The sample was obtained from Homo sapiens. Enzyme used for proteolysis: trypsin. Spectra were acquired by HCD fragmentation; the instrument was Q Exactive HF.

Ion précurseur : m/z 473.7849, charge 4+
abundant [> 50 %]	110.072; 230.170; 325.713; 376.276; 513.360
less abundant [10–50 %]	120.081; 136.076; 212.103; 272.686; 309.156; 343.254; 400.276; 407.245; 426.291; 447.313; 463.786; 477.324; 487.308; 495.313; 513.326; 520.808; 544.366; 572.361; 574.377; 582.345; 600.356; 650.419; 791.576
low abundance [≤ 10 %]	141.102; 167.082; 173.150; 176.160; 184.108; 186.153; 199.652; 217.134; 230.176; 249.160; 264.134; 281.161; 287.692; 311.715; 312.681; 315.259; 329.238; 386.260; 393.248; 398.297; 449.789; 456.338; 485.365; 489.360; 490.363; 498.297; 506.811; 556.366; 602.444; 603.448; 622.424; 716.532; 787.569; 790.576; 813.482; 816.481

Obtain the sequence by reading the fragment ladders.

Charge 4+ and m/z 473.7849 put the neutral mass of the precursor at 1891.110 Da.

We read the y series from the C-terminus, starting from water plus a proton (19.018):
y1 376.276: +357.258 = K(+229.16)
y2 447.313: +71.037 = A
y3 544.366: +97.053 = P
Step from the last y ion to MH+: 1347.75 = residues not identified by this step

For the b series, read from the N-terminus and start from a proton (1.007):
b1 329.238: +328.231 = V with the terminal +229.16
b2 400.276: +71.038 = A
b3 513.360: +113.084 = L/I
b4 650.419: +137.059 = H
b5 813.482: +163.063 = Y

Given the precursor mass, the b ion at 813.482 and the y ion at 544.366 break bonds that are 535.28 apart: residues not identified by this step

Result: (tmt)-VALHY[gap 535.28]PAK(tmt), incomplete where a mass is shown. Any L could be I.

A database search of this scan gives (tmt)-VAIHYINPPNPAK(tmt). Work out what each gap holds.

INPPN weighs 535.275, for the gap of 535.28.
Total: 1891.109 Da calculated, 1891.110 Da from the precursor.

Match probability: 99%
Matched peaks:
m/z 110.072: immonium H
m/z 136.076: immonium Y
m/z 184.108: NP-CO internal
m/z 212.103: NP internal
m/z 230.170: cleaved tag
m/z 272.686: y(3)(2+)
m/z 309.156: NPP internal
m/z 325.713: b(4)(2+)
m/z 329.238: b(1)
m/z 376.276: y(1)
m/z 400.276: b(2)
m/z 407.245: b(5)(2+)
m/z 447.313: y(2)
m/z 463.786: b(6)(2+)
m/z 485.365: a(3)
m/z 513.360: b(3)
m/z 520.808: b(7)(2+)
m/z 544.366: y(3)
m/z 622.424: a(4)
m/z 650.419: b(4)
m/z 813.482: b(5)